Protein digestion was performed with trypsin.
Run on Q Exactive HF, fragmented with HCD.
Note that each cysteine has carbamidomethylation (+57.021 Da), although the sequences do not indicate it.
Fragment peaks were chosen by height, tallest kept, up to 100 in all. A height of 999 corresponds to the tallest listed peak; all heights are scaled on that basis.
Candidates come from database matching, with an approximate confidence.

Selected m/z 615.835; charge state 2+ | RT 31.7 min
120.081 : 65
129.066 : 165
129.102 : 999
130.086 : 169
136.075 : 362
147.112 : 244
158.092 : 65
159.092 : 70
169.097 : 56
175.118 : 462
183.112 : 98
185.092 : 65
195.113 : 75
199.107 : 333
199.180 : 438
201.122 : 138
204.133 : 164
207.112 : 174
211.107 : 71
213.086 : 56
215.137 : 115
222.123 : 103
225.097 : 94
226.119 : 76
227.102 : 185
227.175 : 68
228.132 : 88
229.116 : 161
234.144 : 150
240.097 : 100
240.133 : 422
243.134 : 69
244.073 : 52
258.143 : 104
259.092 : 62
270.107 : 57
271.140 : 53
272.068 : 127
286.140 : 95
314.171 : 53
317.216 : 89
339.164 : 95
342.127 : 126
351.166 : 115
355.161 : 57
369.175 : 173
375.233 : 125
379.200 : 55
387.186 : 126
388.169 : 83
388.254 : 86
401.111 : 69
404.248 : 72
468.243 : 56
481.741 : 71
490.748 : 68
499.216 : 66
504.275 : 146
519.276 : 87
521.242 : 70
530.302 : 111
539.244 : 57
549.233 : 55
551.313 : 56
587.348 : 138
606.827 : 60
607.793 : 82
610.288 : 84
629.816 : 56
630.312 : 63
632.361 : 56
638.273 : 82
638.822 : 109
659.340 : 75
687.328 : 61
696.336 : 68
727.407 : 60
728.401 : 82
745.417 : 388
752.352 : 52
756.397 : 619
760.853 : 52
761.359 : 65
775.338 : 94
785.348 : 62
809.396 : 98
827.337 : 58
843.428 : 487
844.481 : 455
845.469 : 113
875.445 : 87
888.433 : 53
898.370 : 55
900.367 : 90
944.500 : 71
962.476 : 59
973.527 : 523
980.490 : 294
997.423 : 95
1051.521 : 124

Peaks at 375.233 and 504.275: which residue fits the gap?
The observed gap, 129.042, agrees with the residue mass of glutamate (E), 129.043.

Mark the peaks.
175.118 -> y1, 375.233 -> y3, 504.275 -> y4, 745.417 -> y6, 844.481 -> y7, 973.527 -> y8, 551.313 -> y9++, 258.143 -> b2, 387.186 -> b3, 158.092 -> y1-NH3, 240.133 -> b2-H2O, 369.175 -> b3-H2O, 468.243 -> b4-H2O, 606.827 -> p-H2O++

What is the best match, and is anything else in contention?
EKEVQLESLR (0.99)
Probably mixed in: QCEEVAQALGK, charge 2, m/z 616.80; its peaks: 147.112 -> y1, 204.133 -> y2, 317.216 -> y3, 388.254 -> y4, 587.348 -> y6, 944.500 -> y9